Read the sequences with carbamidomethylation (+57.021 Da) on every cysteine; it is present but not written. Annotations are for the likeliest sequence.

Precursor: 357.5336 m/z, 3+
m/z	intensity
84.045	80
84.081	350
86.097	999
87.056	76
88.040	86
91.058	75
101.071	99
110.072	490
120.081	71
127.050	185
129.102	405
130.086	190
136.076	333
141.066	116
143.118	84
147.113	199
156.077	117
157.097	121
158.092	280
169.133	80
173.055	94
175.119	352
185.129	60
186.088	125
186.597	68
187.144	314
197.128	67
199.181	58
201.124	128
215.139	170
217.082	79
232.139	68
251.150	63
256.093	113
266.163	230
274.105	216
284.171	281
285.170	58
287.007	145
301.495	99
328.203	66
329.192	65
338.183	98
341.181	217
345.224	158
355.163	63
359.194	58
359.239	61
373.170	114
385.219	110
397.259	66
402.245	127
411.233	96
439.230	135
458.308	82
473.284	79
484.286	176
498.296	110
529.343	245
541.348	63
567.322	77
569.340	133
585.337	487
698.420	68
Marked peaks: y1 at 147.113, y2 at 284.171, y3 at 397.259, y4 at 484.286, y5 at 585.337, y6 at 698.420, b2 at 157.097, b4 at 373.170, y1-NH3 at 130.086, y2-H2O at 266.163, y5-H2O at 567.322, b4-H2O at 355.163, a2 at 129.102, internal GDT-H2O at 256.093, internal GDT at 274.105, internal SLH at 338.183, internal TSLH at 439.230, K-NH3 immonium at 84.081, L/I immonium at 86.097, D immonium at 88.040, H immonium at 110.072
Peptide: VGDTITSLHK
Estimated confidence: 0.99
Next best: n/a
Modified residues: none; Elemental formula: C46H79N13O16; Theoretical neutral mass: 1069.5768 Da; Precursor error: +2.0 ppm; Share of listed intensity explained: 49%; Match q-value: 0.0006; Neutral mass: 1069.579 Da

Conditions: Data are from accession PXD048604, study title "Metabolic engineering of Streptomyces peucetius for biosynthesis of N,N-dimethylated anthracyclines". The biological source of the sample is Streptomyces peucetius subsp. caesius. Proteins were digested with trypsin. The fragmentation method was HCD, and the measurements were made on Q Exactive HF.